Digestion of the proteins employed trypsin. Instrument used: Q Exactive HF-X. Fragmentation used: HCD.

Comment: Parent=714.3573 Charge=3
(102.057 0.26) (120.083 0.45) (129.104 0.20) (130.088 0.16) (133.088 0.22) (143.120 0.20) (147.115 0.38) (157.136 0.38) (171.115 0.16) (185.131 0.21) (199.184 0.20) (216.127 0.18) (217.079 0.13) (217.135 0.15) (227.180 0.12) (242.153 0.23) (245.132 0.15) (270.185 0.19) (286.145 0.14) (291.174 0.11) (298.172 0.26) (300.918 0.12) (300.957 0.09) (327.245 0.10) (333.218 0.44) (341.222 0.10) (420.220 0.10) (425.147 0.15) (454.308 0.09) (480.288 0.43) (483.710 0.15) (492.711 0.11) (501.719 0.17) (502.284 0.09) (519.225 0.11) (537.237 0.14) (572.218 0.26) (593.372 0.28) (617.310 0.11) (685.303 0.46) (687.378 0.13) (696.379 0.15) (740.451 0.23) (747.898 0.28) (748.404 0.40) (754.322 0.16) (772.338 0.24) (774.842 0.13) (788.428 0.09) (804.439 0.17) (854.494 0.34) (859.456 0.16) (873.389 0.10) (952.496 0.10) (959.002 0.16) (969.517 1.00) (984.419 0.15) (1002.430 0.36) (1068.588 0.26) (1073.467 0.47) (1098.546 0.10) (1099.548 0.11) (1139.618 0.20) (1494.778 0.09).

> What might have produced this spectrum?
DDGHFLSTEAVDNFLFSVK (prob. 0.99)

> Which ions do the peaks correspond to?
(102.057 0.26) [imm. E] (120.083 0.45) [imm. F] (129.104 0.20) [y1-H2O+] (130.088 0.16) [y1-NH3+] (133.088 0.22) [unassigned] (143.120 0.20) [internal AV-CO] (147.115 0.38) [y1+] (157.136 0.38) [unassigned] (171.115 0.16) [internal AV] (185.131 0.21) [unassigned] (199.184 0.20) [unassigned] (216.127 0.18) [unassigned] (217.079 0.13) [unassigned] (217.135 0.15) [unassigned] (227.180 0.12) [unassigned] (242.153 0.23) [unassigned] (245.132 0.15) [unassigned] (270.185 0.19) [unassigned] (286.145 0.14) [internal AVD] (291.174 0.11) [unassigned] (298.172 0.26) [unassigned] (300.918 0.12) [unassigned] (300.957 0.09) [unassigned] (327.245 0.10) [unassigned] (333.218 0.44) [y3+] (341.222 0.10) [unassigned] (420.220 0.10) [unassigned] (425.147 0.15) [b4+] (454.308 0.09) [unassigned] (480.288 0.43) [y4+] (483.710 0.15) [unassigned] (492.711 0.11) [b9-H2O++] (501.719 0.17) [b9++] (502.284 0.09) [unassigned] (519.225 0.11) [unassigned] (537.237 0.14) [b10++] (572.218 0.26) [b5+] (593.372 0.28) [y5+] (617.310 0.11) [unassigned] (685.303 0.46) [b6+] (687.378 0.13) [unassigned] (696.379 0.15) [unassigned] (740.451 0.23) [y6+] (747.898 0.28) [unassigned] (748.404 0.40) [unassigned] (754.322 0.16) [b7-H2O+] (772.338 0.24) [b7+] (774.842 0.13) [b14++] (788.428 0.09) [unassigned] (804.439 0.17) [unassigned] (854.494 0.34) [y7+] (859.456 0.16) [unassigned] (873.389 0.10) [b8+] (952.496 0.10) [y8-NH3+] (959.002 0.16) [unassigned] (969.517 1.00) [y8+] (984.419 0.15) [b9-H2O+] (1002.430 0.36) [b9+] (1068.588 0.26) [y9+] (1073.467 0.47) [b10+] (1098.546 0.10) [unassigned] (1099.548 0.11) [unassigned] (1139.618 0.20) [y10+] (1494.778 0.09) [unassigned].

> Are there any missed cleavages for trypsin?
Zero missed sites.